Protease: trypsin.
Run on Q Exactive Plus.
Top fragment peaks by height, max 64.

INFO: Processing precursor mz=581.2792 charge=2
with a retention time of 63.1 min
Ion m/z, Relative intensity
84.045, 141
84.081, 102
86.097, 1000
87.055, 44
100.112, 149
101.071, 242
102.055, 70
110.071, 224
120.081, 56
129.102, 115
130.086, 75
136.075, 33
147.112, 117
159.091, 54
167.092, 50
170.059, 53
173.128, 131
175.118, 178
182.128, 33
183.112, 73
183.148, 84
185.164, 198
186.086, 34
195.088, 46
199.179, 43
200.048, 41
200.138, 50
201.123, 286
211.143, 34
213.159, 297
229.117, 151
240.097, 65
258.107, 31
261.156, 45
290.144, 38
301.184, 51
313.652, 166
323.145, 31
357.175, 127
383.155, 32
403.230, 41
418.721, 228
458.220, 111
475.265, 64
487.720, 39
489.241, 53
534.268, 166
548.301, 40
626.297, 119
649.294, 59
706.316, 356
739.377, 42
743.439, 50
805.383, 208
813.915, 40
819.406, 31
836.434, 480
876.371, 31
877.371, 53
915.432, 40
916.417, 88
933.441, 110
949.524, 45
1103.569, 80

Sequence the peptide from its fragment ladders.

The precursor sits at m/z 581.2792 with charge 2+, so the neutral mass is 1160.544 Da.

Beginning at water plus a proton (19.018), read the y ions from the C-terminus:
y1 175.118: +156.100 = R
y2 290.144: +115.026 = D
y3 403.230: +113.086 = L/I
y4 534.268: +131.038 = M
y5 649.294: +115.026 = D
y6 706.316: +57.022 = G
y7 805.383: +99.067 = V
y8 933.441: +128.058 = Q
From the last y ion to the whole peptide (MH+): 228.11 = a gap that fits D + L/I, or E + V, or M + P (order open)

From a start of one proton (1.007), the b ions read from the N-terminal end:
b2 229.117: +228.110 = a gap that fits D + L/I, or E + V, or M + P (order open)
b3 357.175: +128.058 = Q

What the steps support is [gap 228.110]QVGDMLDR; they leave the rest open. I and L are not distinguished.

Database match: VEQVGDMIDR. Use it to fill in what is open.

VE accounts for the 228.110 gap (calc. 228.111).
The peptide's calculated mass is 1160.550 Da.

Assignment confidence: secure, 99%
Labelled peaks: E-H2O immonium (84.045), L/I immonium (86.097), Q immonium (101.071), E immonium (102.055), y1+ (175.118), a2+ (201.123), b2+ (229.117), int(EQ-H2O) (240.097), int(EQ) (258.107), y2+ (290.144), b3+ (357.175), y3+ (403.230), y8-H2O++ (458.220), y4+ (534.268), y5+ (649.294), y6+ (706.316), y7+ (805.383), y8-H2O+ (915.432), y8-NH3+ (916.417), y8+ (933.441)
Probably mixed in: VLIPIHEANR [z=2] - b2+ (213.159), y4+ (489.241), y5+ (626.297), y6+ (739.377), y7+ (836.434)